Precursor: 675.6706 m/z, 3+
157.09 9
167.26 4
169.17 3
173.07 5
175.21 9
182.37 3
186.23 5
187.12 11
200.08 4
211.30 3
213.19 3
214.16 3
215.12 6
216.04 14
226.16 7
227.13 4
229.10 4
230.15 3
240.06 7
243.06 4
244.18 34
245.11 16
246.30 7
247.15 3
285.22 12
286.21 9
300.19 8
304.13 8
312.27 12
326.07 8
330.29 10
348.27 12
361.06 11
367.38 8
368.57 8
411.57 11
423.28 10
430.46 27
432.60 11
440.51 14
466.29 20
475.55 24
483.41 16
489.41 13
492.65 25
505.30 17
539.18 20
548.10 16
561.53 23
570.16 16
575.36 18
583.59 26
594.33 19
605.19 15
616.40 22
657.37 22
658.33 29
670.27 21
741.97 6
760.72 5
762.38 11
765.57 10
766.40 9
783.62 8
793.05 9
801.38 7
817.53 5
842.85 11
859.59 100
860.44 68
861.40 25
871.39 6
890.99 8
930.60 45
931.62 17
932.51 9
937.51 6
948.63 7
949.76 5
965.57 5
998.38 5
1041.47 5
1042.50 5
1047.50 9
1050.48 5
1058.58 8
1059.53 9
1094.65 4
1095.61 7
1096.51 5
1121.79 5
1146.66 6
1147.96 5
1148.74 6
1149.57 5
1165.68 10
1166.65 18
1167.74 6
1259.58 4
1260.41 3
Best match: RKPPTANNSQAPSTN[+0.9840]SEPK [40%]; RKPPTANNSQ[+0.9840]APSTNSEPK [25%]; RKPPTAN[+0.9840]NSQAPSTNSEPK [10%]; RKPPTANN[+0.9840]SQAPSTNSEPK [5%]; something unlisted [20%]
The peaks do not settle the modification site.
Source protein: Serine/threonine-protein kinase tousled-like 1 (TLK1, Q9UKI8)
Location: 349-367
Observed mass: 2023.990 Da
Annotated peaks, assuming the first: {"226.16": "y2-18", "244.18": "y2", "285.22": "b2", "440.51": "b8^2+", "466.29": "y9^2+", "548.10": "b10^2+", "575.36": "y5", "583.59": "b11^2+", "658.33": "y6-18", "765.57": "b7", "783.62": "b15^2+", "948.63": "b9-18", "949.76": "b9-18 isotope", "1059.53": "y10", "1094.65": "b10", "1146.66": "y11", "1165.68": "b11"}

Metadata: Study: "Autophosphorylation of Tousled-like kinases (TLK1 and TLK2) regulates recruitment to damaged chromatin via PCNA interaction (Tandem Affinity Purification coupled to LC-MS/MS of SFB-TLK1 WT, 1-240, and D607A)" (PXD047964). Sample origin: Homo sapiens. The sample: strain: HEK293T; material: cells; treatment: tandem affinity purification with SFB-TLK1 bait; extract: streptavidin and S-protein affinity purified complexes. The peptides result from digestion with trypsin. The mass spectrometer was Orbitrap Fusion Lumos. Fragment tolerance: 0.5 m/z.